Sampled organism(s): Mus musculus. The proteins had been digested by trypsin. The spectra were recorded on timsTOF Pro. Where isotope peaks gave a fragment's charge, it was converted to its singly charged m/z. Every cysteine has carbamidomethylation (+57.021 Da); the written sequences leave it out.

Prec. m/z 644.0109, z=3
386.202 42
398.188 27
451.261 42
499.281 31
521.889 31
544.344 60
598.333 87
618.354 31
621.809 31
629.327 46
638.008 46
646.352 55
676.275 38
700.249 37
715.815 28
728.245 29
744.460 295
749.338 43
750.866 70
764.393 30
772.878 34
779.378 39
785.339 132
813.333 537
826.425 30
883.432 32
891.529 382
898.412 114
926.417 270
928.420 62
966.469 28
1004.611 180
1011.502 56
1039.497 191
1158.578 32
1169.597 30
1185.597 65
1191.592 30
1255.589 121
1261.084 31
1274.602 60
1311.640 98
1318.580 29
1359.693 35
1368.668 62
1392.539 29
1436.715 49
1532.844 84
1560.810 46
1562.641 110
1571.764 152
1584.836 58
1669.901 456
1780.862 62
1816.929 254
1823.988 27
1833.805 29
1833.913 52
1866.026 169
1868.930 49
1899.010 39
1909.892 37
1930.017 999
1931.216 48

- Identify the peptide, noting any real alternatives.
  IM[Oxidation]HYDHLLFSLNAIVK
Reliability: 99%
Competing matches: none close

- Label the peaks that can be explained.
  386.202 is int. SLNA, 398.188 is b3+, 544.344 is y5+, 638.008 is precursor-H2O+++, 676.275 is b5+, 744.460 is y7+, 749.338 is b6-CH4SO+, 750.866 is b12++, 785.339 is a6+, 813.333 is b6+, 891.529 is y8+, 926.417 is b7+, 1004.611 is y9+, 1011.502 is a8+, 1039.497 is b8+, 1255.589 is b10-H2O+, 1368.668 is b11-H2O+, 1532.844 is y13+, 1571.764 is b13+, 1669.901 is y14+, 1816.929 is y15+, 1930.017 is precursor+